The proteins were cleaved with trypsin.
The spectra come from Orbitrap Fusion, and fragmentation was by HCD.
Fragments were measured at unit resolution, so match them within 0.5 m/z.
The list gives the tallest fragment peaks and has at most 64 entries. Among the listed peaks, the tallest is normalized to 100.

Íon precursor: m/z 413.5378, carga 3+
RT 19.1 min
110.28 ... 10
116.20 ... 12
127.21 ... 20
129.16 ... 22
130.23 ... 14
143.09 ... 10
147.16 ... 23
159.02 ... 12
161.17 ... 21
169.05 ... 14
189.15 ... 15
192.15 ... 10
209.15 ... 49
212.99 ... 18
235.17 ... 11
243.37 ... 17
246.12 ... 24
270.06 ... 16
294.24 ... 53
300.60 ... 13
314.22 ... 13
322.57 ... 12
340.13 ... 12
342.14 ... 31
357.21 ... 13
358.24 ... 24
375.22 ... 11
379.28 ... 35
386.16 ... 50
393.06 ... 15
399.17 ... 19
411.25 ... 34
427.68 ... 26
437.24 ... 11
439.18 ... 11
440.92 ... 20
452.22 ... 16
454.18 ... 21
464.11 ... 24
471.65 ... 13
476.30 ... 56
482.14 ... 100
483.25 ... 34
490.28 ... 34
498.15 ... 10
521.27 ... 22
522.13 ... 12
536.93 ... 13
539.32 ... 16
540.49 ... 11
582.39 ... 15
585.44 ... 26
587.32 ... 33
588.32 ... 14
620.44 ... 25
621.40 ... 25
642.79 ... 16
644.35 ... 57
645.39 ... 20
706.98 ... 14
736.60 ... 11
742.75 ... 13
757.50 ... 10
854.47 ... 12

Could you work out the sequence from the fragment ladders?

Taking the precursor at m/z 413.5378 with its charge of 3+, we get a neutral mass of 1237.592 Da.

Reading the y ions from the C-terminus, with water plus a proton (19.018) as the start:
y1 147.16: +128.14 = K/Q
y2 246.12: +98.96 = V
y3 375.22: +129.10 = E
y4 490.28: +115.06 = D
y5 587.32: +97.04 = P
y6 644.35: +57.03 = G
y7 757.50: +113.15 = L/I
Mass difference, last y ion to MH+: 481.10 = an unresolved gap

b ions read from the N-terminal end; the starting point is a proton (1.007):
b2 209.15: +208.14 = a gap consistent with A + H
b4 411.25: +202.10 = a gap consistent with A + M, or D + S, or T + T
b5 482.14: +70.89 = A

Partial sequence: (208.14 Da)(202.10 Da)ALGPDEV(K/Q). Leu and Ile weigh the same, so both are written L.

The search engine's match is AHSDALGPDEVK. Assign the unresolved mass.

The gap of 208.14 is AH, calculated 208.096.
The gap of 202.10 is SD, calculated 202.059.
Calculated mass 1237.594 Da; observed 1237.592 Da.

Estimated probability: 99%
Matched peaks: 129.16: y1-H2O, 147.16: y1, 209.15: b2, 246.12: y2, 294.24: y5++, 357.21: y3-H2O, 358.24: y3-NH3, 375.22: y3, 379.28: y7++, 411.25: b4, 454.18: a5, 482.14: b5, 483.25: b5 13C, 490.28: y4, 587.32: y5, 588.32: y5 13C, 644.35: y6, 645.39: y6 13C, 757.50: y7